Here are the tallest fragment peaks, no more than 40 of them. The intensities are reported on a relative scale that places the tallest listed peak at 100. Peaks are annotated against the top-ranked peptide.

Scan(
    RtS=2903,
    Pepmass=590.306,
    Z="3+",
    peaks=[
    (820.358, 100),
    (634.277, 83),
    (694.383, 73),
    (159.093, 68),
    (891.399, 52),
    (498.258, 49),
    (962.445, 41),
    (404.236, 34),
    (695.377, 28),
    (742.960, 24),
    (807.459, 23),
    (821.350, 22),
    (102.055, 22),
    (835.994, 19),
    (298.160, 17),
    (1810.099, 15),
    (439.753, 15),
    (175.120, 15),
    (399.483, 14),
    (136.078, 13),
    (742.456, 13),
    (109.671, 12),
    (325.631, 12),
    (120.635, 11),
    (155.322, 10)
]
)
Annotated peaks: y1 +R 175.120; y5 634.277; y6 +W 820.358; y7 +A 891.399; y8 +A 962.445; b5 498.258; b7 +PV 694.383; b8 +L 807.459; imm E 102.055; imm W 159.093
Peptide call: PTDLAPVLAAWSEENR (confidence 0.90)
Modified residues: none
Matched intensity: 67%
Bonds covered: 7 of 15
Observed mass: 1767.896 Da
Termini: one end was not made by the enzyme
Order taken from the database: P1-A5, P6-V7, S12-N15

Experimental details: Biological source: Desulfofundulus sp. TPOSR. Protease: trypsin. Instrument: Orbitrap Exploris 480, HCD.